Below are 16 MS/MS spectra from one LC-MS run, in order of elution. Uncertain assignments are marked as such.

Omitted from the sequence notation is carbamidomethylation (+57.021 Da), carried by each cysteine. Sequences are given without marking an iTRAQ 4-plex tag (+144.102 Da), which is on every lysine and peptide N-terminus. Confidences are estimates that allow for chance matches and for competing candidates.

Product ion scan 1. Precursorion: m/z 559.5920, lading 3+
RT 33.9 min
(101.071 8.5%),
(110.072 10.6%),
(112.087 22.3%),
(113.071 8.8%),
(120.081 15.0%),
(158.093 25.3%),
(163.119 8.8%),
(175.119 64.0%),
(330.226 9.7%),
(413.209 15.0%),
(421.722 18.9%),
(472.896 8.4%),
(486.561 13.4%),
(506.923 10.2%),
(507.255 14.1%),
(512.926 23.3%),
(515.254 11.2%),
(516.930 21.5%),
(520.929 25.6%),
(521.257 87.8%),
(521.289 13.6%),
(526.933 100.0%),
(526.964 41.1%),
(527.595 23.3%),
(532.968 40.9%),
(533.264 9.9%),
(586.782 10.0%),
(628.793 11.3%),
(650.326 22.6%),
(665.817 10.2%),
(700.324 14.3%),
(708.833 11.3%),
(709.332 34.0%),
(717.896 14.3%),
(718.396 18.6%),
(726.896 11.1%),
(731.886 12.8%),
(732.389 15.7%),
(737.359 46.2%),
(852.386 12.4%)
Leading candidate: S[+79.9663]GSRGRDSPYQSR
Match confidence: low
Not ruled out: SGS[+79.9663]RGRDSPYQSR, very low
Positional isomers that this scan does not fully resolve.
Peak identities under the best match:
immonium Q	101.071
immonium R-NH3	112.087
y1-NH3	158.093
y1	175.119
b7-H3PO4++	421.722
precursor-H3PO4+++	526.933
y9++	533.264
y5	650.326
y6	737.359
y7	852.386

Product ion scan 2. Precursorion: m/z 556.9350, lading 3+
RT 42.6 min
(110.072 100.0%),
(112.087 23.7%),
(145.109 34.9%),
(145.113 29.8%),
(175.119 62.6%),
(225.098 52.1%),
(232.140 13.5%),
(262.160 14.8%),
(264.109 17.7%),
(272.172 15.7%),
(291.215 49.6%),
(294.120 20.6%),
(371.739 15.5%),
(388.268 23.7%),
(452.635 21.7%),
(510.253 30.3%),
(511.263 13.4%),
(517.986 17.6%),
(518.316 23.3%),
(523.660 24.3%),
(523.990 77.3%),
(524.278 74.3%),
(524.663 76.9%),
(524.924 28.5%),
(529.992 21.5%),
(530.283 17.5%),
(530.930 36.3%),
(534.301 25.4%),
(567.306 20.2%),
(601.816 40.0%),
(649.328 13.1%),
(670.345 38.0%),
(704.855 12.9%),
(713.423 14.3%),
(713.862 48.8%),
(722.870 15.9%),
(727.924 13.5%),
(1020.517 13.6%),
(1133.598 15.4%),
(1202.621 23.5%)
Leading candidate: SHS[+79.9663]LSGARDNEK
Match confidence: high
Not ruled out: -
Order not shown by the fragments: H2-S3, S5-R8, N10-E11
Peak identities:
immonium H	110.072
immonium R-NH3	112.087
intact tag	145.109
b1	232.140
y1	291.215
precursor-H3PO4+++	524.278
y3	534.301
y9++	567.306
y10-H3PO4++	601.816
y4	649.328
y11-H3PO4++	670.345
y8	1020.517
y9	1133.598
y10-H3PO4	1202.621

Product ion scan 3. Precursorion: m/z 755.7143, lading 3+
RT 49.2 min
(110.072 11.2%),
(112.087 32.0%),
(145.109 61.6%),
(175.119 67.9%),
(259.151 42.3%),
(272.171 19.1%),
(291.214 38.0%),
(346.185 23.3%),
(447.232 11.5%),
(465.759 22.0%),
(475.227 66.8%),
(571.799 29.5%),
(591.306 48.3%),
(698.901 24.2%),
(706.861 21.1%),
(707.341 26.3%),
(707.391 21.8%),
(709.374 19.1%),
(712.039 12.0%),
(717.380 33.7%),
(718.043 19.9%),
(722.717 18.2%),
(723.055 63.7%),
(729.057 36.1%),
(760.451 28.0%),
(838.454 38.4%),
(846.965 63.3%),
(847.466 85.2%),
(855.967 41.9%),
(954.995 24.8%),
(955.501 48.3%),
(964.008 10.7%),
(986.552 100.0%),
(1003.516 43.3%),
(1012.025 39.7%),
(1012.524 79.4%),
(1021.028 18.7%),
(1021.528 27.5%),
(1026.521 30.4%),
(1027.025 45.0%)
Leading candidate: NSEPAEGLRT[+79.9663]PEGQQKR
Match confidence: fairly high
Not ruled out: -
Order not shown by the fragments: P4-T10, P11-E12, G13-K16
Peak identities:
immonium R-NH3	112.087
intact tag	145.109
y1	175.119
b1	259.151
b2	346.185
a3	447.232
b3	475.227
b10-H3PO4++	591.306
precursor-H3PO4+++	723.055
y5	760.451
y14-H3PO4++	846.965
y14-H3PO4++ iso1	847.466
y7	986.552

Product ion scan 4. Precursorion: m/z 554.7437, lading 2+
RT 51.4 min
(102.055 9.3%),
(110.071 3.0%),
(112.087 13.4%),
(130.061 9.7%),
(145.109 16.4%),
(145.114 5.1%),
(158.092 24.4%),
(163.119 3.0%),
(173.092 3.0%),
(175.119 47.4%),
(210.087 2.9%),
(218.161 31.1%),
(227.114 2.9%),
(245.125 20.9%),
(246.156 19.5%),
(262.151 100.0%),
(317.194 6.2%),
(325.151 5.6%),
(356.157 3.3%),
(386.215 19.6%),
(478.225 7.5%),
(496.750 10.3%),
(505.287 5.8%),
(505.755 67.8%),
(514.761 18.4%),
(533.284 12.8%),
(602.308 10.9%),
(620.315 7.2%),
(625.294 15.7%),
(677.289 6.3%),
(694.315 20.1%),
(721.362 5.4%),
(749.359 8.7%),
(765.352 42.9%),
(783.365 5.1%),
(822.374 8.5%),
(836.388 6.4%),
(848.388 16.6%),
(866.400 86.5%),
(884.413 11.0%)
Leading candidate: TAS[+79.9663]FSESR
Match confidence: high
Not ruled out: -
Order not shown by the fragments: S5-E6
Peak identities:
immonium E	102.055
immonium R-NH3	112.087
intact tag	145.109
y1-NH3	158.092
y1	175.119
a1	218.161
y2-NH3	245.125
b1	246.156
y2	262.151
b2	317.194
b3-H3PO4	386.215
y4	478.225
precursor-H3PO4++	505.755
b4-H3PO4	533.284
b5-H3PO4	620.315
y5	625.294
y6-H3PO4	694.315
b6-H3PO4	749.359
y7-H3PO4	765.352
b7-H3PO4	836.388

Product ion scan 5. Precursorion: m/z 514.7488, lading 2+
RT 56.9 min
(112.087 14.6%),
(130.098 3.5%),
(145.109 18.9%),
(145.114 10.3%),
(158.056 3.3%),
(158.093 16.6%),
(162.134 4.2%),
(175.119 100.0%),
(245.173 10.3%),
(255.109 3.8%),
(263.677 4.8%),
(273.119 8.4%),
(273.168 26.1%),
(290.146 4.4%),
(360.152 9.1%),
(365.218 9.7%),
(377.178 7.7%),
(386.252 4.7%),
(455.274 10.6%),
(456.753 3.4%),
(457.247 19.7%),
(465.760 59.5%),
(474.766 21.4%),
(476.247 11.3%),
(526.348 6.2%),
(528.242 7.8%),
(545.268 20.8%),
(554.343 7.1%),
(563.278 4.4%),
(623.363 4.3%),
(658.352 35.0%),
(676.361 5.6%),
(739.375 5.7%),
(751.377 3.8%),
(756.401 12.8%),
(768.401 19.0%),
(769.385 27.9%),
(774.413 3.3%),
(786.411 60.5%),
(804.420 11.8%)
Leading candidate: QLS[+79.9663]VSDR
Match confidence: high
Not ruled out: -
Order not shown by the fragments: none
Peak identities:
immonium R-NH3	112.087
intact tag	145.109
y1-NH3	158.093
y1	175.119
a1	245.173
y2-NH3	273.119
b1	273.168
y2	290.146
y3-NH3	360.152
y3	377.178
b2	386.252
b3-H3PO4	455.274
precursor-H3PO4++	465.760
y4	476.247
y5-H3PO4	545.268
b4-H3PO4	554.343
y6-H3PO4	658.352
b6-H3PO4	756.401

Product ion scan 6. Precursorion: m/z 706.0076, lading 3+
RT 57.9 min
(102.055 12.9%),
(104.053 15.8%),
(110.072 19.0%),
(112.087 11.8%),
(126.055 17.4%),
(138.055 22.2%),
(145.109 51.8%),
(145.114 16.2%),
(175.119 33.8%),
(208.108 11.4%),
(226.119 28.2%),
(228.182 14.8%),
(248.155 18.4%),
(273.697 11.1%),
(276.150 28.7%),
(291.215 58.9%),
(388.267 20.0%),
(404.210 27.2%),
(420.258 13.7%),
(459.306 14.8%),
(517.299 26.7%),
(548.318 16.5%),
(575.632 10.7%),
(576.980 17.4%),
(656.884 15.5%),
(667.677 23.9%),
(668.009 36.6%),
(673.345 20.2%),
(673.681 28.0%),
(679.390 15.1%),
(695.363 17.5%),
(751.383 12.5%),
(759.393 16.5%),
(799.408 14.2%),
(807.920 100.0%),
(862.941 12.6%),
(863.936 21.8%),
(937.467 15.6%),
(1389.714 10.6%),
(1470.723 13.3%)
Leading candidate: MQPQSS[+79.9663]GSLRSNAGAEK
Match confidence: very low
Not ruled out: MQPQS[+79.9663]SGSLRSNAGAEK, very low; MQPQSSGSLRS[+79.9663]NAGAEK, very low; MQPQSSGS[+79.9663]LRSNAGAEK, very low
Positional isomers that this scan does not fully resolve.
Peak identities under the best match:
immonium E	102.055
immonium M	104.053
immonium R-NH3	112.087
intact tag	145.109
internal QP	226.119
a1	248.155
b1	276.150
y1	291.215
b2	404.210
y2	420.258
y4	548.318
precursor-H3PO4+++	673.345
precursor-H3PO4+++ iso1	673.681
y13-H3PO4++	695.363
y14-H3PO4++	759.393
y15-H3PO4++	807.920
y13-H3PO4	1389.714
b13-H3PO4	1470.723

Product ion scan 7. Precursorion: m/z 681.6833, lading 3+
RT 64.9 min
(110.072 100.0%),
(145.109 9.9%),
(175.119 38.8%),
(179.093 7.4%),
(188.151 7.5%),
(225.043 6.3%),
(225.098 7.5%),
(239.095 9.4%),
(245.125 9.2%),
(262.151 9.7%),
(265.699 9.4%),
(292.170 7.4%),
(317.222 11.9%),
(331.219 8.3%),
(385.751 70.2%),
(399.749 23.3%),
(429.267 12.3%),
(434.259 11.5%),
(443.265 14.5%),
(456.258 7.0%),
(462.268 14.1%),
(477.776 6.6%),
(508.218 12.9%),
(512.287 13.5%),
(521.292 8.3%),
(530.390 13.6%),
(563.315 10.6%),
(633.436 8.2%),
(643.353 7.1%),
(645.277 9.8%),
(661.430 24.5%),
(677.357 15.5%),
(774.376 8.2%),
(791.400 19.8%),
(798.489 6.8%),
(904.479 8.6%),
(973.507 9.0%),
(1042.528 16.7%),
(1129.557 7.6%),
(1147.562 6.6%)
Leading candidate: KLMHSS[+79.9663]SLNNTSISR
Match confidence: low
Not ruled out: KLMHSSS[+79.9663]LNNTSISR, very low; KLMHS[+79.9663]SSLNNTSISR, very low
Positional isomers that this scan does not fully resolve.
Peak identities under the best match:
immonium H	110.072
intact tag	145.109
y1	175.119
internal HS	225.098
y2-NH3	245.125
y2	262.151
b2++	265.699
b3++	331.219
b4++	399.749
b5-H2O++	434.259
b5++	443.265
y4	462.268
b6-H3PO4++	477.776
b7-H3PO4++	521.292
b2	530.390
y5	563.315
a3	633.436
b3	661.430
y6	677.357
y7-NH3	774.376
y7	791.400
b4	798.489
y8	904.479
y9-H2O	973.507
y11-H3PO4	1147.562

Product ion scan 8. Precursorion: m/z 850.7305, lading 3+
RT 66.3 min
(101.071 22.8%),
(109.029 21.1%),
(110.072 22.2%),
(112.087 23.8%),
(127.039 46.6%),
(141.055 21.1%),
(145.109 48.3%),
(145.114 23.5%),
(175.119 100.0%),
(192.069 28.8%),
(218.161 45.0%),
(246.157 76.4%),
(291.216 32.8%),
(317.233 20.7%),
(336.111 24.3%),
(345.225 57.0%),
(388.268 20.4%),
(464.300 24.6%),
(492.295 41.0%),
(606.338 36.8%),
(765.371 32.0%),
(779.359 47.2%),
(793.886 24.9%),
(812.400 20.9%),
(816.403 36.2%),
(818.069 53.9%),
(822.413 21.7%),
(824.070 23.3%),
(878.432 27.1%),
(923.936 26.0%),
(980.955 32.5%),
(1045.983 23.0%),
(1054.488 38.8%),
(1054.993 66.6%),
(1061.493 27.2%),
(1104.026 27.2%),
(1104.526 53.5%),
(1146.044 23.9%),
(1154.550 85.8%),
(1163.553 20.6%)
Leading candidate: TVFNSETPSRQNS[+79.9663]VSSNTSQR
Match confidence: fairly high
Not ruled out: TVFNSETPS[+79.9663]RQNSVSSNTSQR, very low
Positional isomers that this scan does not fully resolve.
Order not shown by the fragments: S5-E6, T7-S13, S15-Q20
Peak identities under the best match:
immonium Q	101.071
immonium R-NH3	112.087
intact tag	145.109
y1	175.119
a1	218.161
b1	246.157
a2	317.233
b2	345.225
a3	464.300
b3	492.295
b4	606.338
y14-H3PO4++	765.371
y7	779.359
precursor-H3PO4+++	818.069
b6	822.413
y8	878.432
y17-H3PO4++	923.936
y18-H3PO4++	980.955
y19-H3PO4++	1054.488
y19-H3PO4++ iso1	1054.993
y10-H3PO4	1061.493
y20-H3PO4++	1104.026
y20-H3PO4++ iso1	1104.526

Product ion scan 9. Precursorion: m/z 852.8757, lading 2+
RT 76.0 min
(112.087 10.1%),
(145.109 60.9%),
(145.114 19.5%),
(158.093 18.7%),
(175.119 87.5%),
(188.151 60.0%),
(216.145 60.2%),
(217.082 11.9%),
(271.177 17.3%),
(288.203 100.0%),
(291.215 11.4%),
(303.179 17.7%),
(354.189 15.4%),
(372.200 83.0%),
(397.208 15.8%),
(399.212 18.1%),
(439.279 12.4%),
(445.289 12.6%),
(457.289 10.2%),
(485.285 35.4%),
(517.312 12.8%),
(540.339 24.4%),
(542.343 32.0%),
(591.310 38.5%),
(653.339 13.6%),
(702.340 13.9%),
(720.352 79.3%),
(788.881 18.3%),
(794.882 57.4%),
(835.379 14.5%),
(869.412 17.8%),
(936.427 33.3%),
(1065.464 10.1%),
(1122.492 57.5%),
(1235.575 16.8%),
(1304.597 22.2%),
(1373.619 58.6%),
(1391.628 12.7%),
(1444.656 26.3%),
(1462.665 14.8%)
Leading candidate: ASS[+79.9663]LGETDESSELR
Match confidence: high
Not ruled out: -
Order not shown by the fragments: S10-E12
Peak identities:
immonium R-NH3	112.087
intact tag	145.109
y1-NH3	158.093
y1	175.119
a1	188.151
b1	216.145
internal TD	217.082
y2-NH3	271.177
y2	288.203
b2	303.179
b3-H3PO4	372.200
b4-H3PO4	485.285
y5	591.310
y6-H2O	702.340
y6	720.352
y7	835.379
y8	936.427
y9	1065.464
y10	1122.492
y11	1235.575
y12-H3PO4	1304.597
y13-H3PO4	1391.628

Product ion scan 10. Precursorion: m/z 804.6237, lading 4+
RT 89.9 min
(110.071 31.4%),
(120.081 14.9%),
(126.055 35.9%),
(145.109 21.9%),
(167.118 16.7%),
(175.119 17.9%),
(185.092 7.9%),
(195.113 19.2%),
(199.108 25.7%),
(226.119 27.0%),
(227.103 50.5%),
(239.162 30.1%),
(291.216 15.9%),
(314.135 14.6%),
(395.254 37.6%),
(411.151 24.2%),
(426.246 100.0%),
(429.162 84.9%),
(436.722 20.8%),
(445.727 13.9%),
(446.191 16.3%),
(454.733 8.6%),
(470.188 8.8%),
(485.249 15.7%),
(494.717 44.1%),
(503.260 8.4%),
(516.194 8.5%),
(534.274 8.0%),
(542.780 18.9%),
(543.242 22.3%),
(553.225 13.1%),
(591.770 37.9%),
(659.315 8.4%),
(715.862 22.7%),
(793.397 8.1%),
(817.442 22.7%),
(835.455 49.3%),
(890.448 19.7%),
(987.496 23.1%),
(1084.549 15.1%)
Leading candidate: IHPQSQPQEDTSPESDIPPPPNSS[+79.9663]PPGR
Match confidence: medium
Not ruled out: IHPQSQPQEDTSPESDIPPPPNS[+79.9663]SPPGR, very low
Positional isomers that this scan does not fully resolve.
Peak identities under the best match:
immonium H	110.071
intact tag	145.109
internal PP-CO	167.118
y1	175.119
internal SP	185.092
internal PP	195.113
internal PE-CO	199.108
internal PQ	226.119
internal PE	227.103
internal SPE	314.135
b2	395.254
y4	426.246
internal PESD	429.162
y9-H3PO4++	445.727
y8++	446.191
internal PQED	470.188
y9++	494.717
internal PPPPN	503.260
y11-H3PO4++	542.780
y10++	543.242
y11++	591.770
y8-H3PO4	793.397
b6-H2O	817.442
b6	835.455
y9-H3PO4	890.448
y10-H3PO4	987.496
y11-H3PO4	1084.549

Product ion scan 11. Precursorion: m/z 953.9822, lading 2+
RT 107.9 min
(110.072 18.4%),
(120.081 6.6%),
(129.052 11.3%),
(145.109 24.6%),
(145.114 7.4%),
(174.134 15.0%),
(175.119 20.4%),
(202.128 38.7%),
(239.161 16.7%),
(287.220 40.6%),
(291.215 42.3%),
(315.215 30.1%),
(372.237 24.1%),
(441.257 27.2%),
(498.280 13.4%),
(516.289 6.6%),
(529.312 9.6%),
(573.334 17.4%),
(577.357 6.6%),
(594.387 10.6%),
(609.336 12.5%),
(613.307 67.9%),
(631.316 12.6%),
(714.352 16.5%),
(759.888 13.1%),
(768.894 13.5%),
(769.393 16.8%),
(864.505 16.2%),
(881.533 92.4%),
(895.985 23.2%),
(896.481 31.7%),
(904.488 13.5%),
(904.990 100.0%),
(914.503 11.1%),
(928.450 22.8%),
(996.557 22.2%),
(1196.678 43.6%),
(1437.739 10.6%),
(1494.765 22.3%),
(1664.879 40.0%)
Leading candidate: GLGS[+79.9663]GDTVDSSIFRK
Match confidence: medium
Not ruled out: GLGSGDT[+79.9663]VDSSIFRK, very low
Positional isomers that this scan does not fully resolve.
Peak identities under the best match:
immonium F	120.081
intact tag	145.109
a1	174.134
b1	202.128
a2	287.220
y1	291.215
b2	315.215
b3	372.237
b4-H3PO4	441.257
b5-H3PO4	498.280
y3-NH3	577.357
y3	594.387
b6-H3PO4	613.307
b7-H3PO4	714.352
b14-H3PO4++	759.888
y6-NH3	864.505
y6	881.533
precursor-H3PO4++	904.990
b9-H3PO4	928.450
y7	996.557
y9	1196.678
y12-H3PO4	1437.739
y13-H3PO4	1494.765

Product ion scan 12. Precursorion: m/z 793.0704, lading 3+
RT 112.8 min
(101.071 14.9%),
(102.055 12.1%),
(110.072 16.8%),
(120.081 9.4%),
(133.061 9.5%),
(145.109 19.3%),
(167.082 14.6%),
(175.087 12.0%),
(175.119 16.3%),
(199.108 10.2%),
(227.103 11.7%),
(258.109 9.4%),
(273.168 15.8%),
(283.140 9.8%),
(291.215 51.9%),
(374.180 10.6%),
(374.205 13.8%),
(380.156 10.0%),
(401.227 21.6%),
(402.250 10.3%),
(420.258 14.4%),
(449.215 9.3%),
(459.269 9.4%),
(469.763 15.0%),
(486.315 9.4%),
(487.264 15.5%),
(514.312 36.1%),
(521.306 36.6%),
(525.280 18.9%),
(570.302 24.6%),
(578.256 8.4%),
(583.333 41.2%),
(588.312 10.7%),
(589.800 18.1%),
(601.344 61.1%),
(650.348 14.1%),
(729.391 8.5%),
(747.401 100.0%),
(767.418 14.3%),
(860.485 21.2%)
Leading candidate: QQLSPS[+79.9663]PGQEAGILPETEK
Match confidence: fairly high
Not ruled out: -
Order not shown by the fragments: P5-I13
Peak identities:
immonium Q	101.071
immonium E	102.055
intact tag	145.109
internal PE-CO	199.108
internal PE	227.103
internal QE	258.109
b1	273.168
internal PGQ	283.140
y1	291.215
y5++	374.205
b2	401.227
y2-H2O	402.250
y2	420.258
a3	486.315
b3	514.312
y3	521.306
b4-H2O	583.333
b4	601.344
y4	650.348
y5-H2O	729.391
y5	747.401
b6-H3PO4	767.418
y6	860.485

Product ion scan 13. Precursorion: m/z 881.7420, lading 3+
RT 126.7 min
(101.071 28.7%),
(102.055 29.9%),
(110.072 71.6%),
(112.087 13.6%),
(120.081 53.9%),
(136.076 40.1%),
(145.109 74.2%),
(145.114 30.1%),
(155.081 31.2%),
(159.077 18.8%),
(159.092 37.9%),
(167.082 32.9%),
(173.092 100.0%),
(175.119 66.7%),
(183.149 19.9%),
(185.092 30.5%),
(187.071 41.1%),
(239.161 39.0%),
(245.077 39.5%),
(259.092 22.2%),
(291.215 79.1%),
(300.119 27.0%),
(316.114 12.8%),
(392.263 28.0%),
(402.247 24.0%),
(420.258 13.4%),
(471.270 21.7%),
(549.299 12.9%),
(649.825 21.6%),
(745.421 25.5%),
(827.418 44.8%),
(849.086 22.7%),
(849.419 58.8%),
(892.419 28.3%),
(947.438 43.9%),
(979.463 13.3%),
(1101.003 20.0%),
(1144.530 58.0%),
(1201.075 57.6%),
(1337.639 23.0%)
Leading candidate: LSGS[+79.9663]YEEIWGPPRPSGTMGQGGR
Match confidence: fairly high
Not ruled out: -
Order not shown by the fragments: L1-G3, S4-E7, I8-R13, P14-G22
Peak identities:
immonium Q	101.071
immonium E	102.055
immonium R-NH3	112.087
immonium Y	136.076
intact tag	145.109
immonium W	159.092
y1	175.119
b3	402.247
b4-H3PO4	471.270
y16++	827.418
precursor-H3PO4+++	849.086
precursor-H3PO4+++ iso1	849.419
b7-H3PO4	892.419
y10	947.438
y21-H3PO4++	1101.003
y22-H3PO4++	1144.530
y14-NH3	1337.639

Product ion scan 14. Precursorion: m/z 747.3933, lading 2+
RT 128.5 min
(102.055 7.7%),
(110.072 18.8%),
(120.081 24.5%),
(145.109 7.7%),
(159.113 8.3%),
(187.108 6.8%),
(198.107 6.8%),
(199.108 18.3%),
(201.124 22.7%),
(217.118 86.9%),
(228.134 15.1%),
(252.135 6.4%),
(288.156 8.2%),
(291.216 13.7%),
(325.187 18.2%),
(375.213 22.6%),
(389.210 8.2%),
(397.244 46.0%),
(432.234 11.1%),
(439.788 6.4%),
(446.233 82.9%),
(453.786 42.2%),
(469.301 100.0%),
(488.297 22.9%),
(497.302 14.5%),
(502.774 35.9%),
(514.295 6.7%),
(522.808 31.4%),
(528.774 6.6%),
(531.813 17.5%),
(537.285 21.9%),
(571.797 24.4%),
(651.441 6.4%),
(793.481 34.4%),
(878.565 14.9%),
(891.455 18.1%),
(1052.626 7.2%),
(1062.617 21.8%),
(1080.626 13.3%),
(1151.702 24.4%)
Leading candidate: RVS[+79.9663]PLNLSSVTP
Match confidence: high
Not ruled out: -
Order not shown by the fragments: R1-N6, S8-V10, T11-P12
Peak identities:
intact tag	145.109
internal SV-CO	159.113
internal SV	187.108
y2-H2O	199.108
internal LS	201.124
y2	217.118
internal LN	228.134
internal LSS	288.156
internal PLN	325.187
b6-H3PO4++	397.244
b6++	446.233
b7-H3PO4++	453.786
b3-H3PO4	469.301
b8-H3PO4++	497.302
b7++	502.774
b8-H2O++	537.285
b6-H3PO4	793.481
b6	891.455
b9-H3PO4	1080.626

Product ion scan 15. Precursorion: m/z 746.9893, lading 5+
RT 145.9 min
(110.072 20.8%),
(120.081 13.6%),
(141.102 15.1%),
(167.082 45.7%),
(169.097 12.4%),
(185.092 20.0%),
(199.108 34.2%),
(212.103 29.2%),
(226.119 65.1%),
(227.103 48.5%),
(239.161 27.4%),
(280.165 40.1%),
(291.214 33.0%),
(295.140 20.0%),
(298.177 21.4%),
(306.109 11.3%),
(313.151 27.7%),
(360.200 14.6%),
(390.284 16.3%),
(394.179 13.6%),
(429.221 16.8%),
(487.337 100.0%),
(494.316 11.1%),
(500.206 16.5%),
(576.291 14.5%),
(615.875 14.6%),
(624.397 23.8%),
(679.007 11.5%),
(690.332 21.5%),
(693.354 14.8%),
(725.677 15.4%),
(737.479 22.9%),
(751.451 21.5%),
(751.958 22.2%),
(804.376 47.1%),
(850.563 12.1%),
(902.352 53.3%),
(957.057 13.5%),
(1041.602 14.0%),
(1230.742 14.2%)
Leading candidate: TNS[+79.9663]FNNPQPEPSLPAPNTVTAVTAAHILHPVK
Match confidence: fairly high
Not ruled out: -
Order not shown by the fragments: T1-N2, S3-N6, P7-A15, P16-V19, T20-V22, T23-A25
Peak identities:
immonium H	110.072
immonium F	120.081
internal PA-CO	141.102
internal PS-H2O	167.082
internal PA	169.097
internal PS	185.092
internal PE-CO	199.108
internal NP	212.103
internal PQ	226.119
internal PE	227.103
internal PSL-H2O	280.165
y1	291.214
internal PNT-H2O	295.140
internal PSL	298.177
internal PNT	313.151
b2	360.200
y2	390.284
b3-H3PO4	429.221
y3	487.337
y7++	494.316
b4-H3PO4	576.291
y10++	615.875
y4	624.397
b5-H3PO4	690.332
y5	737.479
y13++	751.451
y13++ iso1	751.958
b6-H3PO4	804.376
y6	850.563
b6	902.352
y17++	957.057
y10	1230.742

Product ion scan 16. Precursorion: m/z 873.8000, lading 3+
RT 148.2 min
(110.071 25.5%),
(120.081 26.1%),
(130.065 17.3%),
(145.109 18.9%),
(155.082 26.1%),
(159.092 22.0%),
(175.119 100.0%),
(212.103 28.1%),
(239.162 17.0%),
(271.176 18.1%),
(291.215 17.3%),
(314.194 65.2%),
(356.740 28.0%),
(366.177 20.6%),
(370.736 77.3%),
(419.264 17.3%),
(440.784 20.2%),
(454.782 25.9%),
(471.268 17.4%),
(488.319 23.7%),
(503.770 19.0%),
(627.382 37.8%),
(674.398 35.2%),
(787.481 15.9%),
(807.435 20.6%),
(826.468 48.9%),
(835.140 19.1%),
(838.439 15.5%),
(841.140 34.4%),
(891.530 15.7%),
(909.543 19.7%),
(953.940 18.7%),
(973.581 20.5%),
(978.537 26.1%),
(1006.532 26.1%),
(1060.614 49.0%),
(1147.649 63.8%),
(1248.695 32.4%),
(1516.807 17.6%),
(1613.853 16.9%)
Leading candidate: RRTS[+79.9663]LPAPGPNTSSVSLWSILR
Match confidence: fairly high
Not ruled out: RRT[+79.9663]SLPAPGPNTSSVSLWSILR, very low
Positional isomers that this scan does not fully resolve.
Order not shown by the fragments: R1-L5, P6-A7, G9-N11, V15-S16, S19-L21
Peak identities under the best match:
intact tag	145.109
internal PG	155.082
immonium W	159.092
y1	175.119
internal PN	212.103
y2-NH3	271.176
b4-H3PO4++	314.194
internal PGPN	366.177
b5-H3PO4++	370.736
b6-H3PO4++	419.264
b7-H3PO4++	454.782
y4	488.319
b7++	503.770
b4-H3PO4	627.382
y5	674.398
y6	787.481
y15++	807.435
b5	838.439
precursor-H3PO4+++	841.140
y8	973.581
a7	978.537
b7	1006.532
y9	1060.614
y10	1147.649
y11	1248.695
y14	1516.807
y15	1613.853

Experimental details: Source organism: Mus musculus. The study asks how type I interferon (IFN-α) changes protein phosphorylation in the brain. Primary mouse microglia and astrocytes were treated with IFN-α for 0, 5, 15 and 30 min, and cerebella of transgenic GIFN39 mice with brain-targeted IFN-α production were compared with wild-type mice. Conditions were multiplexed with isobaric labels, and peptides were split into phospho-enriched and non-phosphorylated populations with HILIC fractionation. Sample details: material: primary astrocytes; extract: singly phosphorylated peptides; fraction: 2. The proteins had been digested by trypsin. MS/MS acquired on Q Exactive.